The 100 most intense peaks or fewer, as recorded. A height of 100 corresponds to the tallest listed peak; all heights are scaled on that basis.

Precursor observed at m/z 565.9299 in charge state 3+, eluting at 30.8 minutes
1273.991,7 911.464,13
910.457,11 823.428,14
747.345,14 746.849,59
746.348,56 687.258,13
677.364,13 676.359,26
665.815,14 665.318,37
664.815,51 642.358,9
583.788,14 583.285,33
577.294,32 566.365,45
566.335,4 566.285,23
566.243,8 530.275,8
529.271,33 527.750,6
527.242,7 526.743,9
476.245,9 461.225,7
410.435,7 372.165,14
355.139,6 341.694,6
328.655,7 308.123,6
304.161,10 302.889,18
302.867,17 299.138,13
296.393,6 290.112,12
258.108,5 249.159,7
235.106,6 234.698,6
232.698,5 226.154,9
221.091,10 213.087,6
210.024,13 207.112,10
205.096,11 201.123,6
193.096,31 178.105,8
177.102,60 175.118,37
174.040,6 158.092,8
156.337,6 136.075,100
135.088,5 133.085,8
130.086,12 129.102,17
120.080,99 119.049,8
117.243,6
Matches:
1. GFYYLMQELPQER with a sodium ion in place of a proton (+21.982 Da) (unlocalised), probability 0.90
Protein's organism: Mus musculus | Precursor neutral mass: 1694.768 Da
Fragment ions: 120.080 = immonium F; 136.075 = immonium Y; 158.092 = y1-17; 175.118 = y1; 177.102 = a2; 178.105 = a2 iso1; 205.096 = b2; 258.108 = int. QE; 304.161 = y2; 461.225 = y7^2+; 526.743 = y8^2+; 527.242 = y8^2+ iso1; 529.271 = y4; 530.275 = y4 iso1; 583.285 = y9^2+; 583.788 = y9^2+ iso1; 642.358 = y5; 664.815 = y10^2+; 665.318 = y10^2+ iso1; 665.815 = y10^2+ iso2; 746.348 = y11^2+; 746.849 = y11^2+ iso1; 747.345 = y11^2+ iso2

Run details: The sample comes from Mus musculus. The sample: treatment: anti-MCCA antibody pull-down. Proteolysis: trypsin. Acquisition details: instrument Q Exactive, fragmentation HCD.